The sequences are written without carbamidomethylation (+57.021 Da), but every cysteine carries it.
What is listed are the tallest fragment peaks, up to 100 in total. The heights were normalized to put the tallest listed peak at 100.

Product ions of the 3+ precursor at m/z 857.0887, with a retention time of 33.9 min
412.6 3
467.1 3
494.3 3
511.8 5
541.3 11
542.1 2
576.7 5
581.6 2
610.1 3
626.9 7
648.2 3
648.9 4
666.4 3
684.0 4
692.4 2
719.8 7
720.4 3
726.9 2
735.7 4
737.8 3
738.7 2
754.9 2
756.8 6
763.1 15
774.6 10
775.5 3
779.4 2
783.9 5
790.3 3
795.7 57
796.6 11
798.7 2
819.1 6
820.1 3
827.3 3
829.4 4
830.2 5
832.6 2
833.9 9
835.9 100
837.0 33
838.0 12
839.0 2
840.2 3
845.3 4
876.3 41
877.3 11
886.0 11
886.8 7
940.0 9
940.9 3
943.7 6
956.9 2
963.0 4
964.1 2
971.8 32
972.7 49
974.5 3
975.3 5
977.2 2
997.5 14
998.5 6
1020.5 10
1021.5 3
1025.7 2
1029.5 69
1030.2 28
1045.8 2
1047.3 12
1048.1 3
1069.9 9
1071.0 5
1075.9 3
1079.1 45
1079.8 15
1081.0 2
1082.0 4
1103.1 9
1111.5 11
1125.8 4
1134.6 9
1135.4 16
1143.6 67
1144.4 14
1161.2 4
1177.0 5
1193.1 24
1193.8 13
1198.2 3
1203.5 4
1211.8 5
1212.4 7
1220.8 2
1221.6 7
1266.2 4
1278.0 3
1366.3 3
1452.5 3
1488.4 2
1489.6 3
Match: ALVEVDGDM[Oxidation]EKAVDYLRENGMAK - 98%
Mods: oxidation on M9 | Molecular formula: C108H177N29O39S2 | Error: +9.4 ppm | Explained intensity: 37% | Bonds covered: 10 of 22 | Source protein: Elongation factor Ts (tsf, A0A2T5IK99) | Location: 26-48 | Precursor neutral mass: 2568.244 Da
Matched peaks:
  1029.5 y18++
  1143.6 y20++
  795.7 y21+++
  1079.1 y19++
  971.8 y17++
  1193.1 y21++
  763.1 y20+++
  1111.5 b20++
  886.0 y15++
  541.3 y9++
  1020.5 y18-H2O++
  1134.6 y20-H2O++
  1069.9 y19-H2O++
  943.7 y16++
  494.3 b5-H2O
  1025.7 b18++

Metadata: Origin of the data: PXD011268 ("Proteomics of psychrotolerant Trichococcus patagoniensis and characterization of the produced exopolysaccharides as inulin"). Species sampled: Trichococcus patagoniensis. Sample details: strain: DSM 18806T; material: cells; treatment: growth at 0 °C; extract: French press lysate, in-gel tryptic digest; fraction: gel slice c. Proteins were digested with trypsin. Which instrument and fragmentation? LTQ Orbitrap and CID. Low-resolution MS/MS; allow 0.5 m/z on fragment masses.